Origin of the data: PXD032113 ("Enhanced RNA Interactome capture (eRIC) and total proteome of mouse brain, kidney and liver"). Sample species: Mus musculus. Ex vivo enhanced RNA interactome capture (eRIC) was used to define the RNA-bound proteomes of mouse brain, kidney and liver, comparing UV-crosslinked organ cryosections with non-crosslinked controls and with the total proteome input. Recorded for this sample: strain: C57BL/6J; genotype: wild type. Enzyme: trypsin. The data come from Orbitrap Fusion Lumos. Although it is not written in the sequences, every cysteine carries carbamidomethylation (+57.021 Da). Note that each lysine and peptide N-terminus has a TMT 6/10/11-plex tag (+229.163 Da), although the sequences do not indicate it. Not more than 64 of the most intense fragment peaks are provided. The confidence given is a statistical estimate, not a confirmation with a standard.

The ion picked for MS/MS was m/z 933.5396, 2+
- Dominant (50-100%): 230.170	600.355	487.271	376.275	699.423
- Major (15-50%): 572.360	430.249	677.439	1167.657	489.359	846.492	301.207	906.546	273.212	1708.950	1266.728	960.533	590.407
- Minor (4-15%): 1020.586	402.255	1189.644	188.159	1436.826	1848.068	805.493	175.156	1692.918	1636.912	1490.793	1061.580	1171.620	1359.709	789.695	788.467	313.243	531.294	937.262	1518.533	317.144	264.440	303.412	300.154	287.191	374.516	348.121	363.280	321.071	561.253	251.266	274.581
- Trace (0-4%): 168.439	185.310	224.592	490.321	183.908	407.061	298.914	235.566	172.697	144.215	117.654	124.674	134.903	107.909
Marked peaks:
y1 +K 376.275
y2 +I 489.359
y3 +T 590.407
y4 +S 677.439
y5 +Q 805.493
y6 +T 906.546
y7 +N 1020.586
y8 +F 1167.657
y9 +V 1266.728
y11 +GI 1436.826
b1 +A 301.207
b2 +E 430.249
b3 +G 487.271
b4 +I 600.355
b5 +V 699.423
b6 +F 846.492
b7 +N 960.533
b8 +T 1061.580
b9 +Q 1189.644
b12 +STI 1490.793
y5-NH3 788.467
b9-H2O 1171.620
b11-H2O 1359.709
a1 273.212
a2 402.255
a4 572.360
internal EGI 300.154
internal TQS 317.144
cleaved tag 230.170
ID: AEGIVFNTQSTIK
Certainty: 99%
PTMs: only the fixed ones
Elemental formula: C78[13C]8H142N18[15N]2O25
From protein: Alpha-aminoadipic semialdehyde synthase, mitochondrial (Aass, Q99K67)
Location: 913-925
Organism: Mus musculus
Precursor neutral mass: 1865.065 Da
Order taken from the database: none